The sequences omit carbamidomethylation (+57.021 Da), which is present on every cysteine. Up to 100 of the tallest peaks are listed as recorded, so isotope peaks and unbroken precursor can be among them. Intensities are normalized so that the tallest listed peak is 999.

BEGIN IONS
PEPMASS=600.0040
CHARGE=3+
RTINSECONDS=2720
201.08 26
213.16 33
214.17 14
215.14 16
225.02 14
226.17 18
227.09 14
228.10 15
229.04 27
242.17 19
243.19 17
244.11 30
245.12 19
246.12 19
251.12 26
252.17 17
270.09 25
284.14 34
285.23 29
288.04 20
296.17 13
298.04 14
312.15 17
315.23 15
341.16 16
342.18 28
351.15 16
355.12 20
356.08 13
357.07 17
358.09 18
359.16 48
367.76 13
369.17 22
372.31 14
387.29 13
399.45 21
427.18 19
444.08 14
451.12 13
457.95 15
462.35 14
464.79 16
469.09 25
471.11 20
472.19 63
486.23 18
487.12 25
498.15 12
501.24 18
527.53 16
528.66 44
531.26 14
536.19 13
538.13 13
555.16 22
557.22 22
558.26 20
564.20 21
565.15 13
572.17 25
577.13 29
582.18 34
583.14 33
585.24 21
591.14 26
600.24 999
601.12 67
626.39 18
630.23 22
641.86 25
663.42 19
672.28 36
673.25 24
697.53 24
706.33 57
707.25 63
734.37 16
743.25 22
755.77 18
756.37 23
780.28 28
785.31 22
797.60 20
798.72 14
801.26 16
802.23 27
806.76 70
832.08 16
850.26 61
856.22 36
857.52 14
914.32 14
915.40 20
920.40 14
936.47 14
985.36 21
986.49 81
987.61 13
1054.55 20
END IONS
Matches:
  VSTVEEVK[Butyryl]ALAELPSR - possible
Fragment ions: y(3) = 359.16, y(4) = 472.19, y(6) = 672.28, y(7) = 785.31, y(9) = 1054.55, y(10) 2+ = 577.13, y(11) 2+ = 641.86, y(12) 2+ = 706.33, y(13) 2+ = 756.37, y(14) 2+ = 806.76, y(15) 2+ = 850.26, b(3) = 288.04, y(3)-H2O = 341.16, b(3)-H2O = 270.09, b(4)-H2O = 369.17

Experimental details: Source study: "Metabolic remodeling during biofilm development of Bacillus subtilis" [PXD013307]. The sample originates from Bacillus subtilis subsp. subtilis NCIB 3610 = ATCC 6051 = DSM 10. Experimental condition: strain: NCIB 3610; material: pellicle biofilm cells; time: 28 h. The proteins had been digested by trypsin. Fragmentation mode: HCD. Low-resolution MS/MS; allow 0.5 m/z on fragment masses.